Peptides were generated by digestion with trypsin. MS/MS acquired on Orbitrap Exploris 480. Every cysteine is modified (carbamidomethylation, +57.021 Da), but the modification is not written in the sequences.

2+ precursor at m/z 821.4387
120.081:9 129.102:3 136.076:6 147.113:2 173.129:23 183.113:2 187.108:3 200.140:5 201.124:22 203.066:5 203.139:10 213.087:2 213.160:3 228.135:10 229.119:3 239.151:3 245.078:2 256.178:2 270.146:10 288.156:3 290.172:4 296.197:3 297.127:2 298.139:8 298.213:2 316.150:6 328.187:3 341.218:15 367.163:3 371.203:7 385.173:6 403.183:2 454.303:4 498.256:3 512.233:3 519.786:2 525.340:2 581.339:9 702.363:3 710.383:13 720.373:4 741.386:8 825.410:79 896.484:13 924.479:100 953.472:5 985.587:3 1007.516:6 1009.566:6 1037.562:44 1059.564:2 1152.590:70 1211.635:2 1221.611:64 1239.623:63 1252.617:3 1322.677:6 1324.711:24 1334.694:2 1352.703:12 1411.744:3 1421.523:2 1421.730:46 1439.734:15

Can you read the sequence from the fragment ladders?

The precursor at m/z 821.4387 with charge 2+ has a neutral mass of 1640.863 Da.

In the b series, reading runs from the N-terminus and begins at a proton (1.007):
b2 256.178: +255.171 = a gap that may be R + V (this step gives no order)
b3 371.203: +115.025 = D
b5 581.339: +210.136 = a gap that may be L/I + P (this step gives no order)
b6 710.383: +129.044 = E
b7 825.410: +115.027 = D
b8 924.479: +99.069 = V
b9 1037.562: +113.083 = L/I
b10 1152.590: +115.028 = D
b11 1239.623: +87.033 = S
b12 1352.703: +113.080 = L/I
b13 1439.734: +87.031 = S
Subtracting water and the last b ion from MH+: 184.13 = a gap that may be A + L/I (this step gives no order)

Reading, N- to C-terminus: [255.171 Da]D[210.136 Da]EDVLDSLS[184.13 Da] (unresolved stretches are given as masses). Any L could be I.

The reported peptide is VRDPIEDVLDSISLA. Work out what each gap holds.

The gap of 255.171 is VR, calculated 255.170.
The gap of 210.136 is PI, calculated 210.137.
The gap of 184.13 is LA, calculated 184.121.
Calculated mass 1640.862 Da; observed 1640.863 Da.

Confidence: 0.99
Ions assigned: b8 at 924.479, b7 at 825.410, b10 at 1152.590, b11-H2O at 1221.611, b11 at 1239.623, b13-H2O at 1421.730, b9 at 1037.562, a12 at 1324.711, int SI-CO at 173.129, int SI at 201.124, b13 at 1439.734, b6 at 710.383, a8 at 896.484, b12 at 1352.703, int SIS-H2O at 270.146, y2 at 203.139, b5 at 581.339, int LDS-H2O at 298.139, b3 at 371.203, int LDS at 316.150, a9 at 1009.566, int DS at 203.066, y3 at 290.172, b13++ at 720.373, int LD at 229.119, int DVL at 328.187, int SIS at 288.156, a13 at 1411.744, int VL at 213.160, b2-NH3 at 239.151, int DP at 213.087, b2 at 256.178, int SI-H2O at 183.113, a11 at 1211.635, b12-H2O at 1334.694, int DSIS at 403.183, int ED at 245.078